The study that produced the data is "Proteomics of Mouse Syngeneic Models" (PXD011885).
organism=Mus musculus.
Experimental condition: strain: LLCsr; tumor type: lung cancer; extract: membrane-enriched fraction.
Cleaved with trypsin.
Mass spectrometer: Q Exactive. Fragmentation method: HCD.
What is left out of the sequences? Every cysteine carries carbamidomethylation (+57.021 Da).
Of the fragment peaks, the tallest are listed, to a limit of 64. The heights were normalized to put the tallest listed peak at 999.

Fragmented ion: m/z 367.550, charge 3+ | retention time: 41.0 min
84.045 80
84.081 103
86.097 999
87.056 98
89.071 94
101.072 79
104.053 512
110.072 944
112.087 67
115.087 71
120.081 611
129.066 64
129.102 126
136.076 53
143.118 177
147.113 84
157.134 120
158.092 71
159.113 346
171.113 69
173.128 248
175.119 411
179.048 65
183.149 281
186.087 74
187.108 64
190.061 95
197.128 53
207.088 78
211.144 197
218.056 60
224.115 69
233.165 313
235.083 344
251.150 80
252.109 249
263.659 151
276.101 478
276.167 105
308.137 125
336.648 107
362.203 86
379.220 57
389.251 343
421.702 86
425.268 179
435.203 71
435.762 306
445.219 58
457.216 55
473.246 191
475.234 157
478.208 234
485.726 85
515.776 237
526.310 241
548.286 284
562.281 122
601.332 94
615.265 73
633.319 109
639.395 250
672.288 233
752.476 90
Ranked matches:
1. NHPLLHLTR [0.99]
Modifications: none
Molecular formula: C49H81N17O12
Explained intensity: 39%
Order taken from the database: N1-H2
What each peak is: 175.119 -> y1 | 276.167 -> y2 | 389.251 -> y3 | 526.310 -> y4 | 263.659 -> y4^2+ | 639.395 -> y5 | 752.476 -> y6 | 425.268 -> y7^2+ | 252.109 -> b2 | 158.092 -> y1-NH3 | 235.083 -> b2-NH3 | 445.219 -> b4-NH3 | 87.056 -> a1 | 224.115 -> a2 | 86.097 -> imm(L/I) | 110.072 -> imm(H) | 112.087 -> imm(R-NH3)